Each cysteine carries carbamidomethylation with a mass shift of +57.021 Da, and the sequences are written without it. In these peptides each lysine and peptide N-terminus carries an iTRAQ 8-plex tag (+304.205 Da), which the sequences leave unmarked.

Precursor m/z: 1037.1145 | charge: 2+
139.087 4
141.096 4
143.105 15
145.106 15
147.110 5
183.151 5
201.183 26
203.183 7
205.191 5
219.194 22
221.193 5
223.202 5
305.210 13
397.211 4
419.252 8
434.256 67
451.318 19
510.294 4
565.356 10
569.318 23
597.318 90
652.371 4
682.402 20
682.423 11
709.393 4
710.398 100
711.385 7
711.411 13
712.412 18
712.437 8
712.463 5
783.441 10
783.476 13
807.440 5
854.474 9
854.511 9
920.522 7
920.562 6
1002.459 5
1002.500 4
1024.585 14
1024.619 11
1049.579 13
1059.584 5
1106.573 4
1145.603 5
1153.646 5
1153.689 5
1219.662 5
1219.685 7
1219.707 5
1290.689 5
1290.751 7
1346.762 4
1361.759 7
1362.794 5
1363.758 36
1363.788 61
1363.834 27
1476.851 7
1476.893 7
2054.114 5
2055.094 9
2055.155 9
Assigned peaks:
305.21	cleaved tag
434.26	b1
451.32	y1
510.29	PIEGL internal
565.36	y2
569.32	a2
597.32	b2
682.40	y10^2
710.40	b3
712.44	y3
783.48	y4
807.44	b4
854.51	y5
920.52	b5
1024.62	y7
1049.58	b6
1153.65	y8
1219.69	b8
1346.76	y10-17
1361.76	b10
1363.79	y10
1476.89	y11
Candidates, best first:
1. EYLPIEGLAAFNK (0.99)
Modifications: only the fixed ones
Theoretical neutral mass: 2072.1768 Da
Precursor mass error: +18.2 ppm
Cleavages seen: 11 of 12
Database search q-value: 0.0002

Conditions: This one is from Arachis hypogaea. Experimental condition: run type: fraction series; material: shell; extract: high-pH reversed-phase peptide fraction; itraq channels: mixed treatment conditions. For digestion, trypsin was used. These spectra were measured on TripleTOF 5600.